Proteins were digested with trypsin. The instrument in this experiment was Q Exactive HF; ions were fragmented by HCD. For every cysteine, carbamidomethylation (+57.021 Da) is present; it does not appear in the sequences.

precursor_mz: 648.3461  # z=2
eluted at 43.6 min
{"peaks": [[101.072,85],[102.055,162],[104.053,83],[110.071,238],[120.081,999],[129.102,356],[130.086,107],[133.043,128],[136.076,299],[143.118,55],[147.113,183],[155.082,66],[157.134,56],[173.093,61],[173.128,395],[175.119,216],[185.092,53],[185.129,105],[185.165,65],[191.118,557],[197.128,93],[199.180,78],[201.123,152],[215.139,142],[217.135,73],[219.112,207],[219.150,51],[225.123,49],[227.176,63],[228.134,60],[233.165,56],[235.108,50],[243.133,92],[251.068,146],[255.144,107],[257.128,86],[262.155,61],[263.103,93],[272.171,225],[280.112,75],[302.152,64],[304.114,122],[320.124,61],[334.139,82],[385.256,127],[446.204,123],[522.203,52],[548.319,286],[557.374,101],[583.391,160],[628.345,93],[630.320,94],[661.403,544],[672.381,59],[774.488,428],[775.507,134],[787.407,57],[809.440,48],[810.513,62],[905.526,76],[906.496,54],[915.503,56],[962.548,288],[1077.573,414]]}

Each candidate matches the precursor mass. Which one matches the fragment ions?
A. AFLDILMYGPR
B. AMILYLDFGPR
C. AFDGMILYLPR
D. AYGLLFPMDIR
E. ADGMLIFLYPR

(C)
Matched ions (b and y): 4 for A, 2 for B, 12 for C, 2 for D and 3 for E.

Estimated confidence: 99%
Annotated peaks:
  104.053 imm M
  120.081 imm F
  136.076 imm Y
  175.119 y1
  191.118 a2
  199.180 int IL-CO
  219.112 b2
  227.176 int IL
  235.108 int FD-CO
  255.144 y2-NH3
  263.103 int FD
  272.171 y2
  302.152 int GMI
  320.124 int FDG
  334.139 b3
  385.256 y3
  522.203 b5
  548.319 y4
  661.403 y5
  774.488 y6
  905.526 y7
  962.548 y8
  1077.573 y9